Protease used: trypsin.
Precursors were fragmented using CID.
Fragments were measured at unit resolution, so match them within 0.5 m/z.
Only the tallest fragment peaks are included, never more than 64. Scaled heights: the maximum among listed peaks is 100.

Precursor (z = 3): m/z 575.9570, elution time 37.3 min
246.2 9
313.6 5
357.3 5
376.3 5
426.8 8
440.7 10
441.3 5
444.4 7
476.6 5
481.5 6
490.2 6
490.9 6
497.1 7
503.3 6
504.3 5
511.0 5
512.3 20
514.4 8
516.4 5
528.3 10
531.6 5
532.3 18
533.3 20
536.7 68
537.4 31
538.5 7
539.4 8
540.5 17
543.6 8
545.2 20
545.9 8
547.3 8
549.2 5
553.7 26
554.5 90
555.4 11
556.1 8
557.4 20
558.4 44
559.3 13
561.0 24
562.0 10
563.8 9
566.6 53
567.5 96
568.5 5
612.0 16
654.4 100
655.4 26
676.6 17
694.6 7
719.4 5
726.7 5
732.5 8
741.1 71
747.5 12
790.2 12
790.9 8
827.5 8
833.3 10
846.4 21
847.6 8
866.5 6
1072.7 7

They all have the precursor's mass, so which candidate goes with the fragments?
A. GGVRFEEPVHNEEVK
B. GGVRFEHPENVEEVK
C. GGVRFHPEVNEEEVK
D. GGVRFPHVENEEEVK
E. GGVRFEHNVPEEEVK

GGVRFHPEVNEEEVK, candidate C. The b and y ion matches total 9 for A, 10 for B, 15 for C, 10 for D and 8 for E.

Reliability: near certain
Ion assignments: 246.2 is y(2); 357.3 is y(3)-H2O; 376.3 is b(7)++; 440.7 is b(8)++; 490.2 is b(9)++; 536.7 is y(9)++; 547.3 is b(10)++; 612.0 is b(11)++; 654.4 is b(6); 655.4 is b(6) isotope; 676.6 is b(12)++; 741.1 is b(13)++; 747.5 is y(6); 790.2 is b(14)++; 846.4 is y(7); 847.6 is y(7) isotope; 1072.7 is y(9)